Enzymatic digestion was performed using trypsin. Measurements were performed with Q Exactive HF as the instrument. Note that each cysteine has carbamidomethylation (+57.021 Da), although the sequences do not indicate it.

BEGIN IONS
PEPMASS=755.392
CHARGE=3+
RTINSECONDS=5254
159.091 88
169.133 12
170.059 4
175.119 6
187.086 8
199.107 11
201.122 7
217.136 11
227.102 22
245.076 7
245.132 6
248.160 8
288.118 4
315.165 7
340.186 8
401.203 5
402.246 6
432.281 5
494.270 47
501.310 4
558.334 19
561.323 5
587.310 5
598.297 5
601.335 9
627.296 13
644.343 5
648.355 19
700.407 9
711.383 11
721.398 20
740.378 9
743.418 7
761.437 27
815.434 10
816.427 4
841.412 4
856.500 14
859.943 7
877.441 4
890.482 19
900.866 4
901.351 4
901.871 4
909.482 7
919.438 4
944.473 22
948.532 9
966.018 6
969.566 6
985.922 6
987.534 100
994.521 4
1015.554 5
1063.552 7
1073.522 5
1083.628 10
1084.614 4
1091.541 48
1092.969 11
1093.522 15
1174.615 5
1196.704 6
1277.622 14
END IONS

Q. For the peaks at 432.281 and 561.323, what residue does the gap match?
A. The gap equals 129.042 and corresponds to glutamate (E), which has a residue mass of 129.043.

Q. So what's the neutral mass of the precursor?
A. Neutral mass = 3 × (m/z − 1.00728) = 2263.154 Da.

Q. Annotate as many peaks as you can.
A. 159.091 is immonium W, 199.107 is int(PE-CO), 201.122 is int(IS), 217.136 is int(MI-CO), 227.102 is int(PE), 245.076 is int(DE), 245.132 is int(MI), 248.160 is y2, 288.118 is int(SEA), 340.186 is b3-NH3, 401.203 is int(ISEA), 432.281 is y4, 494.270 is y9++, 561.323 is y5, 587.310 is y10++, 601.335 is b5, 627.296 is int(PEISEA), 648.355 is y6, 700.407 is b6, 761.437 is y7, 815.434 is b7, 890.482 is y8, 944.473 is b8, 987.534 is y9, 1063.552 is a9, 1073.522 is b9-H2O, 1091.541 is b9, 1277.622 is b10

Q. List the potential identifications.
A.
- KLDMIVDEFWPEISEAITK (99%)
Probable co-eluting peptide: NSLLNILVNGLQGR, 2+, precursor 755.94. Ions: 175.119 is y1, 315.165 is b3, 644.343 is y6, 743.418 is y7, 856.500 is y8, 1083.628 is y10, 1196.704 is y11